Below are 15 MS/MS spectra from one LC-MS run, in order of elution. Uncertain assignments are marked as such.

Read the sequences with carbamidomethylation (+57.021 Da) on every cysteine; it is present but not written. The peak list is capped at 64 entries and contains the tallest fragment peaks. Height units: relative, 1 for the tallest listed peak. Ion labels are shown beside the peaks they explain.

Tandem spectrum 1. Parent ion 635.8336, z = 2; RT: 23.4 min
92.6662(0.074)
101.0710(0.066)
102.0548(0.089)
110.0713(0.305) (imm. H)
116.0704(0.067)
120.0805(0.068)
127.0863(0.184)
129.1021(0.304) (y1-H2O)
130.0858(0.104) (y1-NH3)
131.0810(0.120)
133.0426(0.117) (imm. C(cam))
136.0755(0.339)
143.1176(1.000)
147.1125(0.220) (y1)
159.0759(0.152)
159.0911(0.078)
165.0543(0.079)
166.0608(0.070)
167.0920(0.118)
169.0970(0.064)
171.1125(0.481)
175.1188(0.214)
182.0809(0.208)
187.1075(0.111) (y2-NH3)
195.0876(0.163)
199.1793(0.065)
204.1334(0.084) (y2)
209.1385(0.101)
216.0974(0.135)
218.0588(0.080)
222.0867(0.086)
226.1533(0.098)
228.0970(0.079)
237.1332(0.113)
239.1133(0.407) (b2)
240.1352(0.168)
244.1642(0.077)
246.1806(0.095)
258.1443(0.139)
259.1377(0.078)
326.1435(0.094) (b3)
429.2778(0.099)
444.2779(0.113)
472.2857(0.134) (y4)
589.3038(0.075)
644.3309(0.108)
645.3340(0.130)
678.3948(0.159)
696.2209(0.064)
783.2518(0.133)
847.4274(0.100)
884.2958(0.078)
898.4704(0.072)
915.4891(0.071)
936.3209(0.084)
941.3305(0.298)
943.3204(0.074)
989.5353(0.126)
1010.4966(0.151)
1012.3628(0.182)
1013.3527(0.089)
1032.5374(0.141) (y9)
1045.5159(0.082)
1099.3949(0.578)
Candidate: THSSLLCPK(carb)GK
How sure: probable, 90%
Mods: carbamylation on K9
Chemical formula: C53H91N17O17S
Share of listed intensity explained: 21%
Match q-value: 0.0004
Species: Homo sapiens

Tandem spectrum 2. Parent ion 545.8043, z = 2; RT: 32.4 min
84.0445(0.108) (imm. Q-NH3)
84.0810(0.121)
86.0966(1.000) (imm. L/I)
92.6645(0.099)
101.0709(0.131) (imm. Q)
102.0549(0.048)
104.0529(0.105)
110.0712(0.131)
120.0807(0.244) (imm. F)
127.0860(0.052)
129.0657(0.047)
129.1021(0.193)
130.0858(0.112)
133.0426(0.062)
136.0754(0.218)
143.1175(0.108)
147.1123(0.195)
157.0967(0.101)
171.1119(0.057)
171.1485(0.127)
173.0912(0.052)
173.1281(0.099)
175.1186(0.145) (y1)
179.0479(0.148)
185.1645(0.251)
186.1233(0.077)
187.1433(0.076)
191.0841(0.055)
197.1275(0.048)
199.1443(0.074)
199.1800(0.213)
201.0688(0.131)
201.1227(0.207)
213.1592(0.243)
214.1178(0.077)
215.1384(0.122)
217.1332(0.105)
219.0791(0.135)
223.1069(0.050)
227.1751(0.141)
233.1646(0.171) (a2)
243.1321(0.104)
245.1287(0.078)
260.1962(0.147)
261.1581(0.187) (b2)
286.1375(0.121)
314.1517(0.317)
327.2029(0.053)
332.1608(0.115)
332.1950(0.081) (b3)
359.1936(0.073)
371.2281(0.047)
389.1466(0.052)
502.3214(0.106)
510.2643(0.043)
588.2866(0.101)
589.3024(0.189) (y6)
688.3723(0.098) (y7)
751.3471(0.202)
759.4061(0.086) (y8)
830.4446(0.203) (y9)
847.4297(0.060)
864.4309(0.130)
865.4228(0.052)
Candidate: LFAAVGTAGQR
How sure: probable, 85%
Lower-ranked matches: anything else [unlikely, 15%]
Mods: none
Chemical formula: C48H79N15O14
Share of listed intensity explained: 31%
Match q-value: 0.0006
Species: Homo sapiens
Peptide ends: one end was not made by the enzyme

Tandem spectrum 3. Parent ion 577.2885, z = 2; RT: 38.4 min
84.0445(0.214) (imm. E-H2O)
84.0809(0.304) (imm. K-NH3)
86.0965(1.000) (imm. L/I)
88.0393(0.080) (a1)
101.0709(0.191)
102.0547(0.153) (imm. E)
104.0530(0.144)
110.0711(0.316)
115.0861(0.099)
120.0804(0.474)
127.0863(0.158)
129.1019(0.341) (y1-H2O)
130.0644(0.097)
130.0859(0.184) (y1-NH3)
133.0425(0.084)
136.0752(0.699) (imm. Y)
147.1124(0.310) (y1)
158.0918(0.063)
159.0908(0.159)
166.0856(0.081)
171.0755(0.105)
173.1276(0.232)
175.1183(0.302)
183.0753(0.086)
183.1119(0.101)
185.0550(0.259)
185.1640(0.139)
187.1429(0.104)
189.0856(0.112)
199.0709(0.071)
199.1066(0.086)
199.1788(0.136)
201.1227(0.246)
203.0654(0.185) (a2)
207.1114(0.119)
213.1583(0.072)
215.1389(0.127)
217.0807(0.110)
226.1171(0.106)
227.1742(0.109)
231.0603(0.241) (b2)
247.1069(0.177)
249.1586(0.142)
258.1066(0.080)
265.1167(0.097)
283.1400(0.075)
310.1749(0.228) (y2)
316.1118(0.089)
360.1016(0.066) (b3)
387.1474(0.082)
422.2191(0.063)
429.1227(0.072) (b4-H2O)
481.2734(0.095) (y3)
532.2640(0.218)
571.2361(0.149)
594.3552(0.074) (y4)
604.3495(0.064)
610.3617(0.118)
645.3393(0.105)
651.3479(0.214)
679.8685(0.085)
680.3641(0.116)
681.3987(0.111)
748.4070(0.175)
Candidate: DDESLIK(carb)YK
How sure: likely, 75%
Lower-ranked matches: anything else [unlikely, 25%]

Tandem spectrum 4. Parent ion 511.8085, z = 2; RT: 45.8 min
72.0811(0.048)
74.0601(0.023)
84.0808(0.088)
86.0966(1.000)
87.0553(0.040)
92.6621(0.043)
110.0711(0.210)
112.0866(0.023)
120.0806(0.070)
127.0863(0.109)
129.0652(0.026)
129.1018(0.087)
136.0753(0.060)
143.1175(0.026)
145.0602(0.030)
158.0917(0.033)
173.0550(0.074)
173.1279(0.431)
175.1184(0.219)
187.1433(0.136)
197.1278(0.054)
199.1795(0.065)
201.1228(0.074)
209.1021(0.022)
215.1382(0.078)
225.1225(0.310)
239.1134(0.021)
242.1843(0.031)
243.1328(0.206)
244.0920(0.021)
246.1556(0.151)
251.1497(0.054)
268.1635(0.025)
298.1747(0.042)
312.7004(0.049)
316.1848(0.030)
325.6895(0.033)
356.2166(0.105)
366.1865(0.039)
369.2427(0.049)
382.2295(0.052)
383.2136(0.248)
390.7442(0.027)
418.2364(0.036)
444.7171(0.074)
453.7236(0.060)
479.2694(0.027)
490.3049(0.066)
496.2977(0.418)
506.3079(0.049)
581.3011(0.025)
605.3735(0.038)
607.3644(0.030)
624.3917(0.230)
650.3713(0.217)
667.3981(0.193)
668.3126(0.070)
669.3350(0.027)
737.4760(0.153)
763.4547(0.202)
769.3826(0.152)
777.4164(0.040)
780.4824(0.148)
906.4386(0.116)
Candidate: unassigned

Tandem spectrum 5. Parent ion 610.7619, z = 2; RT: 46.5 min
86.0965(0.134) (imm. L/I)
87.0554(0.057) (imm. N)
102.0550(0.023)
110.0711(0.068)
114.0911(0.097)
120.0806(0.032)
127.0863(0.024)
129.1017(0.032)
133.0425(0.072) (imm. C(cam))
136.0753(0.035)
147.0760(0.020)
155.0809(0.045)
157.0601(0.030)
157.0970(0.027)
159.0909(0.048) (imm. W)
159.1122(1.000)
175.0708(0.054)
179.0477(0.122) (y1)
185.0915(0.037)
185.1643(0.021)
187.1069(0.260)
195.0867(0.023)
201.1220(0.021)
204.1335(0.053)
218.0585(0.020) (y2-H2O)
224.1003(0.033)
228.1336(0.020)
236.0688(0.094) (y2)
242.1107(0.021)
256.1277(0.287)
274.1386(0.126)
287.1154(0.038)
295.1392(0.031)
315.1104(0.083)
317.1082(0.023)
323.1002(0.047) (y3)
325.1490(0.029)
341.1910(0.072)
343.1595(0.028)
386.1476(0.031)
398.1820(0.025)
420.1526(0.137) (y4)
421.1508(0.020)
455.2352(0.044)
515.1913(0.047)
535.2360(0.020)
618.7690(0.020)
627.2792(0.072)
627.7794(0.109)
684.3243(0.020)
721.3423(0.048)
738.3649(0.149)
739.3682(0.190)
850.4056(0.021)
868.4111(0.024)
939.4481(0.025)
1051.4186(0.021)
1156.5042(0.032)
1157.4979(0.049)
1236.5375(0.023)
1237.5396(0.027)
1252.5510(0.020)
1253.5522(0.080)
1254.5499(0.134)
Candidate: WMAGNQLPSGC
How sure: possible, 55%
Lower-ranked matches: anything else [possible, 45%]

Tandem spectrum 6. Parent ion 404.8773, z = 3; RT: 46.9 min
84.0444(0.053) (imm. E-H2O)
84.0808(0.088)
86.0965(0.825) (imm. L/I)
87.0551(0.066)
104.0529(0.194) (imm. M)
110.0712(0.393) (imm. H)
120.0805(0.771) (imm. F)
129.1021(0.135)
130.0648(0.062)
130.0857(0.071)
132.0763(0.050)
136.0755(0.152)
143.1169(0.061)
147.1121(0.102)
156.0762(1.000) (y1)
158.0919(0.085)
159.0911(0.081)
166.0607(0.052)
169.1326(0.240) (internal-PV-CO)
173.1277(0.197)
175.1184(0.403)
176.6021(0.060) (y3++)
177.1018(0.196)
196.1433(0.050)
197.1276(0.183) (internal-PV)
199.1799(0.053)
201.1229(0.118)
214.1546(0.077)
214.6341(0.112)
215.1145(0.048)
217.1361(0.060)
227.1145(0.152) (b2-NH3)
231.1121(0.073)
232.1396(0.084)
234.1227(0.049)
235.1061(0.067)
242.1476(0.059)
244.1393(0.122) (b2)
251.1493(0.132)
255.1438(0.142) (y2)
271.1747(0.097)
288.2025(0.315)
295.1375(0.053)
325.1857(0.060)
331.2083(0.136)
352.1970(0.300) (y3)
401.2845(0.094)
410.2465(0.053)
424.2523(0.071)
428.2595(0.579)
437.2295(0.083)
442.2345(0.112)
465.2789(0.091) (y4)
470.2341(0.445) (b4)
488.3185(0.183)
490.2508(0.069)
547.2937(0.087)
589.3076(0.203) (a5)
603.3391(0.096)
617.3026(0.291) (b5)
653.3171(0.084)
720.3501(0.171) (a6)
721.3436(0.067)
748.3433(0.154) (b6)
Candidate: SRPEFMLPVH
How sure: confident, 99%
Mods: none
Chemical formula: C55H85N15O14S
Share of listed intensity explained: 54%
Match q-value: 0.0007
Species: Homo sapiens
Peptide ends: one end was not made by the enzyme

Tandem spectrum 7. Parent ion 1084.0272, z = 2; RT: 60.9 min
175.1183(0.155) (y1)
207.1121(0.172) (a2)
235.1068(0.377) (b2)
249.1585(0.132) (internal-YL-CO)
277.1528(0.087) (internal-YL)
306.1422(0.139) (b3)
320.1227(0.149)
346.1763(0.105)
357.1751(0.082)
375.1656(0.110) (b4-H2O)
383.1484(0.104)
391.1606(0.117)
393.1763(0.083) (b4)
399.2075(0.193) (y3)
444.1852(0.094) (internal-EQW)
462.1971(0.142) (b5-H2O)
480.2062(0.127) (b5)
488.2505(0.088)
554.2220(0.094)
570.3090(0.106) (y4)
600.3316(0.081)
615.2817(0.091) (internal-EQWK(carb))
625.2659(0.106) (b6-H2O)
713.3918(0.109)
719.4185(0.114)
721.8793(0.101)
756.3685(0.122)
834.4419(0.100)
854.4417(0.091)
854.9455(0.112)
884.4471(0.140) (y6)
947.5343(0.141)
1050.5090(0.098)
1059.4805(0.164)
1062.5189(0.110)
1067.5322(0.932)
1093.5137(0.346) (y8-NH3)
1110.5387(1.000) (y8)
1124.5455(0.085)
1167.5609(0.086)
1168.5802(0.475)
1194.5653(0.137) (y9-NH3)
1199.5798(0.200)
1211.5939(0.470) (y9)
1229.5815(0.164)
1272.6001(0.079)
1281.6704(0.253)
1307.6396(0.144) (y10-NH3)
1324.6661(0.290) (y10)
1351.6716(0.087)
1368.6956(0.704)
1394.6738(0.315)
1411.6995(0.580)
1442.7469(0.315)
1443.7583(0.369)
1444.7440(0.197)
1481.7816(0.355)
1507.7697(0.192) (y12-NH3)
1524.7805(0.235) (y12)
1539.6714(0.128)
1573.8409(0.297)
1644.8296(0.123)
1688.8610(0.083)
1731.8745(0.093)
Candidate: YAASSYLSLTPEQWK(carb)SHR
How sure: probable, 90%
Mods: carbamylation on K15
Chemical formula: C97H143N27O30
Share of listed intensity explained: 39%
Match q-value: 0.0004

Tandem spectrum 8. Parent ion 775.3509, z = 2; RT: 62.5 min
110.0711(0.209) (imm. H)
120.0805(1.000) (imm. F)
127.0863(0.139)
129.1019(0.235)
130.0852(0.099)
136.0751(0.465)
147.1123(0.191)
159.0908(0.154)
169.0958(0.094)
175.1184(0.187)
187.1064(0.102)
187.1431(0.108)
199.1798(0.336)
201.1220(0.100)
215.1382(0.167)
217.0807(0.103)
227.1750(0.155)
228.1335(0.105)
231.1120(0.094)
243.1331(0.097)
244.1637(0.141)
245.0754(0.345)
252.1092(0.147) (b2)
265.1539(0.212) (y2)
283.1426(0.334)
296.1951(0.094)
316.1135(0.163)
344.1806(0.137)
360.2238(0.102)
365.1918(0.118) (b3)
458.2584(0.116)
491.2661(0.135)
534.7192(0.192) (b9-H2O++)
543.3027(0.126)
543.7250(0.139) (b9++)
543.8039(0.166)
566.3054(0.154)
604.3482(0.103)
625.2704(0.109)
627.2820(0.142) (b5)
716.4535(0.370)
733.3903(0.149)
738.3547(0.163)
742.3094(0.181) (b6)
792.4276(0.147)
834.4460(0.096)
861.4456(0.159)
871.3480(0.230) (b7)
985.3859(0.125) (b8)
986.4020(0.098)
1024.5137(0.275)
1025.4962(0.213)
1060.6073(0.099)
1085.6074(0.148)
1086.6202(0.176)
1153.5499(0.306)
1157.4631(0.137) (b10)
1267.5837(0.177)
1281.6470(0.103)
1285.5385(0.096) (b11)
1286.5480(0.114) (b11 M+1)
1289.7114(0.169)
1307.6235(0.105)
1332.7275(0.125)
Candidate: HNLFDDENTAQFV
How sure: confident, 99%
Mods: none
Chemical formula: C68H96N18O24
Share of listed intensity explained: 27%
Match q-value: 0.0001
Species: Homo sapiens
Peptide ends: one end was not made by the enzyme

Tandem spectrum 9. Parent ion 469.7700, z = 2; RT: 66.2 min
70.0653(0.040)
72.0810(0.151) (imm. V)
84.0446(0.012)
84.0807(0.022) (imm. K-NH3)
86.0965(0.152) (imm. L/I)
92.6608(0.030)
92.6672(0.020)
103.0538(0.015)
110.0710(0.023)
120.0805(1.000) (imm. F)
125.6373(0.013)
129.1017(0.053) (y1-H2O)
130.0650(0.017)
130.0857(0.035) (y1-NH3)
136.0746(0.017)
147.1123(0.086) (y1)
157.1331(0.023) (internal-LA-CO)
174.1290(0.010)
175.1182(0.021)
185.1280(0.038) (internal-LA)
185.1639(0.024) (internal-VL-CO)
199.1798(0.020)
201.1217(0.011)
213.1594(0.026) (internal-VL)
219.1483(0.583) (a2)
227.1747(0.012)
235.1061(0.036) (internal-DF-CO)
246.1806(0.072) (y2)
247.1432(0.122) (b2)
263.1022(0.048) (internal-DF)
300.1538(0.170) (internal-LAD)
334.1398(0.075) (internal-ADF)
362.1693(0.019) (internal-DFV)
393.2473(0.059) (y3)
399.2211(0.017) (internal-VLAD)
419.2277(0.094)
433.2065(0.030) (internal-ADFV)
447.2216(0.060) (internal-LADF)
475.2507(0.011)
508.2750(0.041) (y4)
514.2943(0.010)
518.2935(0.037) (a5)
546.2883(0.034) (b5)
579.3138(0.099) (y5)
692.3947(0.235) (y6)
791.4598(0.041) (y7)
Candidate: FVLADFVK
How sure: confident, 99%
Mods: none
Chemical formula: C47H71N9O11
Share of listed intensity explained: 90%
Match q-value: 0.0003
Species: Homo sapiens
Peptide ends: one end was not made by the enzyme

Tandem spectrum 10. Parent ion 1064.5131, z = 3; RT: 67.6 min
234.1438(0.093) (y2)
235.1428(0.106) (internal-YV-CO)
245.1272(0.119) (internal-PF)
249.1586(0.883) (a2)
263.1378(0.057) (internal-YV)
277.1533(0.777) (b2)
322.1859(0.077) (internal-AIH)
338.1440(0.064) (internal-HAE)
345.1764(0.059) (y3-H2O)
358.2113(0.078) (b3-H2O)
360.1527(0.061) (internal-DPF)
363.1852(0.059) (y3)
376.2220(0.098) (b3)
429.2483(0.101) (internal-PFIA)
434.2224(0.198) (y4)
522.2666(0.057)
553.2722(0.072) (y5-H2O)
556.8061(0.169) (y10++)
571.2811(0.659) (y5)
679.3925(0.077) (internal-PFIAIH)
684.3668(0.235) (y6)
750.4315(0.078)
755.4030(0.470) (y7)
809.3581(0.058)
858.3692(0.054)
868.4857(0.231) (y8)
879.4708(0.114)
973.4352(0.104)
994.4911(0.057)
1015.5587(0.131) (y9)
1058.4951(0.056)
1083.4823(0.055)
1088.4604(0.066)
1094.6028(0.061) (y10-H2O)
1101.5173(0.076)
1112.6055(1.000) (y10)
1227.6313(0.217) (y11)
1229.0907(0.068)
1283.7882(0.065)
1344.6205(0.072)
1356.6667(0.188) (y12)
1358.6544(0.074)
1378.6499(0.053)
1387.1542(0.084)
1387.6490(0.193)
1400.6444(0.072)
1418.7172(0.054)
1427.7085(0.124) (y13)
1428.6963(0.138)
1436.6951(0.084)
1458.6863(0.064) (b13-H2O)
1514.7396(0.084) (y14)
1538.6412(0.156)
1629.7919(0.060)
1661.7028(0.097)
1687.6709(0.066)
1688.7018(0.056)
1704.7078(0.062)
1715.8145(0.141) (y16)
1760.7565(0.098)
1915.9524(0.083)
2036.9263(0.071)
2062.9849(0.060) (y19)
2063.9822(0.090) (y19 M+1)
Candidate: IYVSDDGK(carb)AHFSISNSAEDPFIAIHAESK
How sure: probable, 90%
Mods: carbamylation on K8
Chemical formula: C141H211N37O48
Share of listed intensity explained: 74%
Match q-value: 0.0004

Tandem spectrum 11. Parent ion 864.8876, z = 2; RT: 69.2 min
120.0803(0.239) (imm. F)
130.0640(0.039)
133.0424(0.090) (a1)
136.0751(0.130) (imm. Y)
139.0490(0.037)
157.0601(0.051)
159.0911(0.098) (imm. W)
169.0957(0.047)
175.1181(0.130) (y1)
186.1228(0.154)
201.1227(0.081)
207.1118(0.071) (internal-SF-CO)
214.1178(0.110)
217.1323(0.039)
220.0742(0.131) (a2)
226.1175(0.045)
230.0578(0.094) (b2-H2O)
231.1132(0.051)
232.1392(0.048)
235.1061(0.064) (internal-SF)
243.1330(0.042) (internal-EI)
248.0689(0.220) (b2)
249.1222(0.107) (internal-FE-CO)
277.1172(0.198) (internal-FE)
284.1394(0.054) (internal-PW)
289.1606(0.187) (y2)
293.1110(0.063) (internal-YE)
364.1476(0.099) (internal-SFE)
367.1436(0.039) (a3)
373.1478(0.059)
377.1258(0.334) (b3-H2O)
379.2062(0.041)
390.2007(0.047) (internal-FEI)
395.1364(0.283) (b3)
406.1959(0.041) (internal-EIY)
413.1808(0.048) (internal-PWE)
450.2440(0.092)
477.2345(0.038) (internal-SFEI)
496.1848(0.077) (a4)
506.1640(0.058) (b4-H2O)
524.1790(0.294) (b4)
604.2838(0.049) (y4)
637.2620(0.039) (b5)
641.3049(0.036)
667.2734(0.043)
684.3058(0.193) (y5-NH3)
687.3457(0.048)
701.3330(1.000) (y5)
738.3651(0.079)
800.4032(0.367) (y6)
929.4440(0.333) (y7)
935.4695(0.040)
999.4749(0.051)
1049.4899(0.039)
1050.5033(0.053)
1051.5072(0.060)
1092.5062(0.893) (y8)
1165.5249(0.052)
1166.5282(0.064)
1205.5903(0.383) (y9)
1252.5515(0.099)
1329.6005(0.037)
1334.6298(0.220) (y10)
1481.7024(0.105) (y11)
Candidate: CSFEIYEVPWENR
How sure: confident, 99%
Mods: only the fixed ones
Chemical formula: C78H109N19O24S
Share of listed intensity explained: 81%
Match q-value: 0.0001
Species: Homo sapiens
Peptide ends: one end was not made by the enzyme

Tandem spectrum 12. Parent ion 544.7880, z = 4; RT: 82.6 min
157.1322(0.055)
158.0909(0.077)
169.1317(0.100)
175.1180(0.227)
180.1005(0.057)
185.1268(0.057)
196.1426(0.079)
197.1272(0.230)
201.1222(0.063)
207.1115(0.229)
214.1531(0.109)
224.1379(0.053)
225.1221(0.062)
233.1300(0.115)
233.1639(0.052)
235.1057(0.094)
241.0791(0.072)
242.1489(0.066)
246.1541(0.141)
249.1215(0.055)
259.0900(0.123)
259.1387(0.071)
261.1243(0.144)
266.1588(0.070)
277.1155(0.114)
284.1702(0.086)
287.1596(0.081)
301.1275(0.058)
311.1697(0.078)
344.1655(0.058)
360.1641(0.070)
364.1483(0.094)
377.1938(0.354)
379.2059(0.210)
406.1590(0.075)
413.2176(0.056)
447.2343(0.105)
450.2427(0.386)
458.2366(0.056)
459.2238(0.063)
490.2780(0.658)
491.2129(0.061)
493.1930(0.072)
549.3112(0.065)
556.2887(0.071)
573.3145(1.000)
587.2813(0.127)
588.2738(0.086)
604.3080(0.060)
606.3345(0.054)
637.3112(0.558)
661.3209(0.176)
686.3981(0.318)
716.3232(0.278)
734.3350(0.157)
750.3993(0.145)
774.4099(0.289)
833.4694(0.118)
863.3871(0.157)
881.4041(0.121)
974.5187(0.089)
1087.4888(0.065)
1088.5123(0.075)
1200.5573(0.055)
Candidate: unidentified

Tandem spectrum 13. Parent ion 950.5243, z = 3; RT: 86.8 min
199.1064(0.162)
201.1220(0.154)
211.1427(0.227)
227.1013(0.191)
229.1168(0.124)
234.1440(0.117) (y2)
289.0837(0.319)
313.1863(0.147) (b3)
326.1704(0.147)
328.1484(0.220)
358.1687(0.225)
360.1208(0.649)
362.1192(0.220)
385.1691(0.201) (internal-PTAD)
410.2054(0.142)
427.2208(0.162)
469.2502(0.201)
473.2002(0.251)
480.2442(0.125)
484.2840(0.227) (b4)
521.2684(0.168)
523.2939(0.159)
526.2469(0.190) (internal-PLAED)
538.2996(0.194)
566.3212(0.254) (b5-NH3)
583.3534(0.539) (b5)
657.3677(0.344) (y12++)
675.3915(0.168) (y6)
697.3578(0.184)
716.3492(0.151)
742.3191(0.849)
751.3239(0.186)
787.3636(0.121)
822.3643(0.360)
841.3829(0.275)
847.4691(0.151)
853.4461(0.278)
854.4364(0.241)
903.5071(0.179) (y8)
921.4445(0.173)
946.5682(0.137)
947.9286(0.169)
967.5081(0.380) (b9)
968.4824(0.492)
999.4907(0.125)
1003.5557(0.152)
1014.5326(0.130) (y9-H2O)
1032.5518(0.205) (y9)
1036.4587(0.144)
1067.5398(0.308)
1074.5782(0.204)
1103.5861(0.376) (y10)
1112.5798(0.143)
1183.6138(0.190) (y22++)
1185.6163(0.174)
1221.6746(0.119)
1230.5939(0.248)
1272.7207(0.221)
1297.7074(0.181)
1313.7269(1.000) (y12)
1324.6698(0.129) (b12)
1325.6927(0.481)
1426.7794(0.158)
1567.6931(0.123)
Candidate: LAQK(carb)VPTADLEDVLPLAEDITNILSK
How sure: possible, 40%
Lower-ranked matches: anything else [possible, 60%]

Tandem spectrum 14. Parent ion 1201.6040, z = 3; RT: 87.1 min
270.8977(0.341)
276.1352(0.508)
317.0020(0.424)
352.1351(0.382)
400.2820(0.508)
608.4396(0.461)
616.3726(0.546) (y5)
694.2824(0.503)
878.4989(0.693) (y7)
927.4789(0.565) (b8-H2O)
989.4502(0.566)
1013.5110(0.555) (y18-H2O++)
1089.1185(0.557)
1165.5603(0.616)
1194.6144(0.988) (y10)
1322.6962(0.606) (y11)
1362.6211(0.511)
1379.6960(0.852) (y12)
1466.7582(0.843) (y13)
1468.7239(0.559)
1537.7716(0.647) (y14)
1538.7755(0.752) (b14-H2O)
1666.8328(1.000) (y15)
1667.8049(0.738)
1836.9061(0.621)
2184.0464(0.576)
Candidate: LVFQQDTLPNVPGM(ox)YTLEASGQGCVYVQTVLR selected as M+3
How sure: possible, 60%
Lower-ranked matches: LVFQQDTLPNVP(ox)GMYTLEASGQGCVYVQTVLR selected as M+3 [unlikely, 25%]; anything else [unlikely, 15%]
The doubt is over which residue is modified.
Species: Homo sapiens

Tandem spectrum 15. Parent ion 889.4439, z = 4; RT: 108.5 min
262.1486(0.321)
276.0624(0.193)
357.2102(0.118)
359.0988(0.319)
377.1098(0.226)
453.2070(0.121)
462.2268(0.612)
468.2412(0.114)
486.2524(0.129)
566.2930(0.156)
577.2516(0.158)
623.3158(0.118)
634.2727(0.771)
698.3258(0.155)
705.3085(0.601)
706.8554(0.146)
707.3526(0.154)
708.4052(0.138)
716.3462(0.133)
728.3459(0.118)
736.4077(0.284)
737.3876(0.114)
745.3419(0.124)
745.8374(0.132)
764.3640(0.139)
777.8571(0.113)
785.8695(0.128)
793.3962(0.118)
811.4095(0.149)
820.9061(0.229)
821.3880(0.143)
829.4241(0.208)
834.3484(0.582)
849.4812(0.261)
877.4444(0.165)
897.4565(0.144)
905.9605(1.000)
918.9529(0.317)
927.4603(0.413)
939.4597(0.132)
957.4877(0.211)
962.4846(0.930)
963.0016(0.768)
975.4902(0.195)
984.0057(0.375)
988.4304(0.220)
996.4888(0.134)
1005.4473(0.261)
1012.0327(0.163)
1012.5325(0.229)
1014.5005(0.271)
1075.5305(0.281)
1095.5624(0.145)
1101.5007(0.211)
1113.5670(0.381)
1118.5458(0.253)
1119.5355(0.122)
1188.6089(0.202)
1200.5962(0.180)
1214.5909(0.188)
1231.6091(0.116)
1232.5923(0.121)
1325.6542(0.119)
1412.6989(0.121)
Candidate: not identified

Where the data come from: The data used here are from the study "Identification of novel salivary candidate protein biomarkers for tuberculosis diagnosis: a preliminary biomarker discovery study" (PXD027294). The biological material was derived from Homo sapiens. Saliva from people presenting with symptoms suggestive of tuberculosis was profiled by label-free shotgun proteomics to find candidate diagnostic protein biomarkers. Eleven confirmed TB cases were age-matched with eleven patients with other respiratory diseases, and pooled TB and non-TB samples were also run. Sample details: material: saliva. Cleaved with trypsin. Acquired on Q Exactive with HCD.